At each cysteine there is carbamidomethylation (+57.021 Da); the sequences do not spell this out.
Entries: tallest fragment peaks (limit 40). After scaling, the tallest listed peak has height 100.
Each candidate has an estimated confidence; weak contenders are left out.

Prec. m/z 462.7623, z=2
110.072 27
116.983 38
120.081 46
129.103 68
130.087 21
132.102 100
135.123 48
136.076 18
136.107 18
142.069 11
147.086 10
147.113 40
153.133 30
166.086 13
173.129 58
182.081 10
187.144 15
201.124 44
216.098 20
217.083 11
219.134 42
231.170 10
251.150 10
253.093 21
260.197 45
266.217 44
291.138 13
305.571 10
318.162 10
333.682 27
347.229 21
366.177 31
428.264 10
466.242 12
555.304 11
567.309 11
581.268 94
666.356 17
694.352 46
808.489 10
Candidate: SQIHDIVL
Chance of being right: 0.98
Lower-ranked matches: none found
Modified residues: none; Calculated mass: 923.5076 Da; Explained intensity: 32%; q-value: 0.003; Source protein: Heat shock cognate 71 kDa protein (Hspa8, P63017); Termini: one end was not made by the enzyme; Residues whose order the peaks leave open: S1-Q2, I3-H4
Peak labels:
110.072 27 imm(H)
116.983 38 ?
120.081 46 ?
129.103 68 ?
130.087 21 ?
132.102 100 y1
135.123 48 ?
136.076 18 ?
136.107 18 ?
142.069 11 ?
147.086 10 ?
147.113 40 ?
153.133 30 ?
166.086 13 ?
173.129 58 ?
182.081 10 ?
187.144 15 ?
201.124 44 ?
216.098 20 b2
217.083 11 ?
219.134 42 ?
231.170 10 y2
251.150 10 ?
253.093 21 ?
260.197 45 ?
266.217 44 ?
291.138 13 b5^2
305.571 10 ?
318.162 10 ?
333.682 27 ?
347.229 21 ?
366.177 31 internal IHD
428.264 10 ?
466.242 12 b4
555.304 11 ?
567.309 11 ?
581.268 94 b5
666.356 17 a6
694.352 46 b6
808.489 10 ?

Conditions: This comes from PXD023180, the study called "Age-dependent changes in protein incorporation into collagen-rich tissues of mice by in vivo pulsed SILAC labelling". The sample was prepared from Mus musculus. Experimental condition: treatment: pulsed SILAC heavy lysine diet. The protein sample was treated with trypsin for digestion. Fragment ions were generated by HCD.